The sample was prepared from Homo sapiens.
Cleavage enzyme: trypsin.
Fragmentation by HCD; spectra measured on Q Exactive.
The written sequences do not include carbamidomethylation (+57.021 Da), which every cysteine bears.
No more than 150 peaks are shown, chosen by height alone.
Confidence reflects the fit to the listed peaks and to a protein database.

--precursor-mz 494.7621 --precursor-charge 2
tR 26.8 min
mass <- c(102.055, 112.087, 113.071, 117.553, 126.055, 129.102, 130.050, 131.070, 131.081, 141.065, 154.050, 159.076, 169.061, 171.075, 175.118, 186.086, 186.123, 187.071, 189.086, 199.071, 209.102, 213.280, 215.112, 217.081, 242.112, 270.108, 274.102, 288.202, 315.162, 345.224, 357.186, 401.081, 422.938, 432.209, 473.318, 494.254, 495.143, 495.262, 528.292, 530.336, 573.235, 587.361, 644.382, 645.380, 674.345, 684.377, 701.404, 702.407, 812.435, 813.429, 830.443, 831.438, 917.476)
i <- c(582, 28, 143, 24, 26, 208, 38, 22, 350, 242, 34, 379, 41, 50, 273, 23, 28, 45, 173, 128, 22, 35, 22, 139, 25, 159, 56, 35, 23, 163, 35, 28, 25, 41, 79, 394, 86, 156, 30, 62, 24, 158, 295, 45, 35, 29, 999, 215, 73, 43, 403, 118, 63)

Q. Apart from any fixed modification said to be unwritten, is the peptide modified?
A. Nope.

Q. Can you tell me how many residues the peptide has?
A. Residue count: 11.

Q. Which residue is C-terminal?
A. Arginine (R)

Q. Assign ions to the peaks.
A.
- y1 +R, 175.118
- y2 +I, 288.202
- y3 +G, 345.224
- y4 +K, 473.318
- y5 +G, 530.336
- y6 +G, 587.361
- y7 +G, 644.382
- y8 +G, 701.404
- y9 +E, 830.443
- y10 +S, 917.476
- b2 +AS, 159.076
- y8-NH3, 684.377
- y9-H2O, 812.435
- b2-H2O, 141.065
- b3-H2O, 270.108
- a2, 131.081
- int EG-H2O, 169.061
- int GK, 186.123
- int EG, 187.071
- int SE-CO, 189.086
- int SE-H2O, 199.071
- int SE, 217.081
- int SEG, 274.102
- imm E, 102.055
- imm R-NH3, 112.087
- y7 isotope, 645.380
- y8 isotope, 702.407

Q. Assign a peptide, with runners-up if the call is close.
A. ASEGGGGKGIR, 0.99

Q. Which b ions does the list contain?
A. b2.

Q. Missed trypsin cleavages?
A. The peptide has 1, after K8.

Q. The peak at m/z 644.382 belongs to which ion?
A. m/z: 644.382 | Ion: y7 | Description: the last 7 residues (GGGKGIR), charge 1+